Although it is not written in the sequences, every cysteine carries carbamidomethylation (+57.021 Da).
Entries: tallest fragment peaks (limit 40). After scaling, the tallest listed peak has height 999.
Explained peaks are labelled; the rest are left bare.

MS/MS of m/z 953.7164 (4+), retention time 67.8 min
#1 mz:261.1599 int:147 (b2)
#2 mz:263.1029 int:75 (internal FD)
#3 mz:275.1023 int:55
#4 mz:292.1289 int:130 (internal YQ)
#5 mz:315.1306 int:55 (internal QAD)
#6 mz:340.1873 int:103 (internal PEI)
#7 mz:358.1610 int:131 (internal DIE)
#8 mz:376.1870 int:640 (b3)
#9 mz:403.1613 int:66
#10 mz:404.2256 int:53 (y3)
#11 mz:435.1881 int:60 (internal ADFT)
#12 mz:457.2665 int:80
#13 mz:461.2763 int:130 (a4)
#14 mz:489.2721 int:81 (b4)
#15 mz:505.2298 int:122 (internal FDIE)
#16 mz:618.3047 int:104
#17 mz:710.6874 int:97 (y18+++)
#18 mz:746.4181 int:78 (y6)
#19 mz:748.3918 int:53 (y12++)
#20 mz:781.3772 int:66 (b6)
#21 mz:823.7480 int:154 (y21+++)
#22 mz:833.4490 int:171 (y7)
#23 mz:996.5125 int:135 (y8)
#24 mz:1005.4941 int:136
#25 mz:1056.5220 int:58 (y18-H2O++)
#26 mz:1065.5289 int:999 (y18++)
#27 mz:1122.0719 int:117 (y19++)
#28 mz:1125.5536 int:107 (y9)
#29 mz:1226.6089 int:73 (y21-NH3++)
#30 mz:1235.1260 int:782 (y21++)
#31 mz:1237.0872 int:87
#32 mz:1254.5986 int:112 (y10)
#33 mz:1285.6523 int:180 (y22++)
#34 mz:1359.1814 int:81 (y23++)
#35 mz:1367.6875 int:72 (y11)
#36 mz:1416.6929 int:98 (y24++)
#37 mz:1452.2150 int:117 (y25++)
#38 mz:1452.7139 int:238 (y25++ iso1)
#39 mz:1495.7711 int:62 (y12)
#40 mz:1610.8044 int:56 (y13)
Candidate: LFDIEYQADFTPEIPGHLDDKLEEYSQTLQTR (high)
Modified residues: none
Chemical formula: C171H255N41O58
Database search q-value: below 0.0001
Protein match: 3D-(3,5/4)-trihydroxycyclohexane-1,2-dione acylhydrolase (Decyclizing) (iolD, A0A6L9JGZ5)
Residues: 389-420
Order not fixed by the main ion series: L1-F2, E5-Y6, P12-E13, P15-D19, Q27-L29, Q30-R32

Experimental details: Biological source: Photorhabdus laumondii. Protease used: trypsin. Data were collected on Q Exactive.